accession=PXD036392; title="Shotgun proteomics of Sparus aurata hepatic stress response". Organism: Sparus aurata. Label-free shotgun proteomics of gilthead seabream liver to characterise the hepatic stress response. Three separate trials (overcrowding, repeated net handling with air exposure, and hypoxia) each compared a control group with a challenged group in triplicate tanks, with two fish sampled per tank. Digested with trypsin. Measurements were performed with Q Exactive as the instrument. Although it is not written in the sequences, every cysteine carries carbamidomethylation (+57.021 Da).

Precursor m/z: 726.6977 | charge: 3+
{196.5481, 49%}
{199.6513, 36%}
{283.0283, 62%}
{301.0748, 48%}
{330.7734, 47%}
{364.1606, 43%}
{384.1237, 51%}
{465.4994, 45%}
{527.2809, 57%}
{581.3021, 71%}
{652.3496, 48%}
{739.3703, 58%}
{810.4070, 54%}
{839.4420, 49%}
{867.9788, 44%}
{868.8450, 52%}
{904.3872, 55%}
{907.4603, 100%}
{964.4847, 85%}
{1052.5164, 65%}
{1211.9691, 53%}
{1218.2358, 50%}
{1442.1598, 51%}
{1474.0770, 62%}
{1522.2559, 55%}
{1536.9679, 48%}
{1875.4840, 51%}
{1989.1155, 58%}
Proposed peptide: LSTQSSQVGAPASGPASAGTFTR
ID confidence: probable
Mods: none | Chemical formula: C91H148N28O34 | Monoisotopic mass: 2177.0713 Da | Cleavages seen: 5 of 22 | Species: Sparus aurata
Peaks accounted for: 581.3021 y5 | 739.3703 y7 | 810.4070 y8 | 907.4603 y9 | 964.4847 y10